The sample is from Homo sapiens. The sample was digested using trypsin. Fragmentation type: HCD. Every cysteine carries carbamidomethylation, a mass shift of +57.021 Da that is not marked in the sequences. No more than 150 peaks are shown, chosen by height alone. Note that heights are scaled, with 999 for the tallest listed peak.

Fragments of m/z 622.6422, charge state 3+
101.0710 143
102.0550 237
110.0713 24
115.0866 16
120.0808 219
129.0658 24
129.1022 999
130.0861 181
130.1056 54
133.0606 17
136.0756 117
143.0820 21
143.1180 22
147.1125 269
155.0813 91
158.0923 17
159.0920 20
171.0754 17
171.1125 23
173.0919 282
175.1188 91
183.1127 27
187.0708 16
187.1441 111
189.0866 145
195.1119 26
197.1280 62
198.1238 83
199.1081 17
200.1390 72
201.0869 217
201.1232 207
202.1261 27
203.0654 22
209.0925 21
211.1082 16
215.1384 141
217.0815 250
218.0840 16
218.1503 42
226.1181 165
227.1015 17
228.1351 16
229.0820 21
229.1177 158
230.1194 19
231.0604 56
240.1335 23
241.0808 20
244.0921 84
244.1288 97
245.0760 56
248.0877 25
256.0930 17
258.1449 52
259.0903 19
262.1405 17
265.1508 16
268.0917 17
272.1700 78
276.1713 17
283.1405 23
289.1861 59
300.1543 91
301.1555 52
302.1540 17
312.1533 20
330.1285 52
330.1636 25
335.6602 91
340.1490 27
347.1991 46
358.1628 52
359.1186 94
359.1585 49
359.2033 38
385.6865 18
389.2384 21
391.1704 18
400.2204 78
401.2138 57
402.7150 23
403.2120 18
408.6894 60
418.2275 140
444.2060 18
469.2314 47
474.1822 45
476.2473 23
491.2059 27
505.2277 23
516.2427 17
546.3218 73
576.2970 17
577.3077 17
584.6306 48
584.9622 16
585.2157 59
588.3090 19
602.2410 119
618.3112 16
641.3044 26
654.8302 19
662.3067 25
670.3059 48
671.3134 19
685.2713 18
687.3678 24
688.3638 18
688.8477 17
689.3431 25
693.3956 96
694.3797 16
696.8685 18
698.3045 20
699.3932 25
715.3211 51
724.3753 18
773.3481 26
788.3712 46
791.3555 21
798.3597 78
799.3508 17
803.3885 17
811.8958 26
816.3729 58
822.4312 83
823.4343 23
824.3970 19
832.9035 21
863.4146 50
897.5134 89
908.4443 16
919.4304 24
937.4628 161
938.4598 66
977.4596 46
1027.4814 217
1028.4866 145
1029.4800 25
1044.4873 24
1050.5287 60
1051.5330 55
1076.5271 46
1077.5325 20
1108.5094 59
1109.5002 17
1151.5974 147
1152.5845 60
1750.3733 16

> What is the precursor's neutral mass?
The m/z less the proton mass (1.00728), all multiplied by 3, is 1864.905 Da.

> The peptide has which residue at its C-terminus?
Lysine, symbol K.

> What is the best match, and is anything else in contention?
N[+0.9840]KDDQITLDEFKEAAK (confidence 99%)

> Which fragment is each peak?
101.0710 is imm Q; 102.0550 is imm E; 120.0808 is imm F; 129.1022 is y1-H2O; 130.0861 is y1-NH3; 130.1056 is y1-H2O iso1; 147.1125 is y1; 171.0754 is b3-H2O^2; 200.1390 is y2-H2O; 201.1232 is y2-NH3; 202.1261 is y2-NH3 iso1; 218.1503 is y2; 226.1181 is b2-H2O; 227.1015 is b2-NH3; 229.0820 is b4-NH3^2; 244.1288 is b2; 265.1508 is y5-NH3^2; 289.1861 is y3; 312.1533 is internal-TLD-H2O; 330.1636 is internal-TLD; 347.1991 is y6^2; 358.1628 is b6^2; 359.1186 is internal-DDQ; 359.1585 is b3; 400.2204 is y4-H2O; 402.7150 is y7-H2O^2; 408.6894 is b7^2; 418.2275 is y4; 469.2314 is y8^2; 474.1822 is b4; 476.2473 is internal-FKEA; 505.2277 is internal-LDEF; 546.3218 is y5; 576.2970 is y10^2; 585.2157 is b5-NH3; 602.2410 is b5; 693.3956 is y6; 696.8685 is y12^2; 698.3045 is b6-NH3; 715.3211 is b6; 788.3712 is a7; 798.3597 is b7-H2O; 799.3508 is b7-NH3; 803.3885 is y14-NH3^2; 811.8958 is y14^2; 816.3729 is b7; 822.4312 is y7; 823.4343 is y7 iso1; 937.4628 is y8; 938.4598 is y8 iso1; 1044.4873 is b9; 1050.5287 is y9; 1051.5330 is y9 iso1; 1151.5974 is y10

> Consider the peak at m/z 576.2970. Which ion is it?
m/z 576.2970 is y10^2: the last 10 residues (TLDEFKEAAK), charge 2+.

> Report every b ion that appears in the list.
b2, b3, b4, b5, b6, b7 and b9.

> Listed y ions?
y1, y2, y3, y4, y5, y6, y7, y8, y9, y10, y12 and y14.

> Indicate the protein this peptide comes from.
Visinin-like protein 1 (VSNL1, P62760), residues 161 to 176.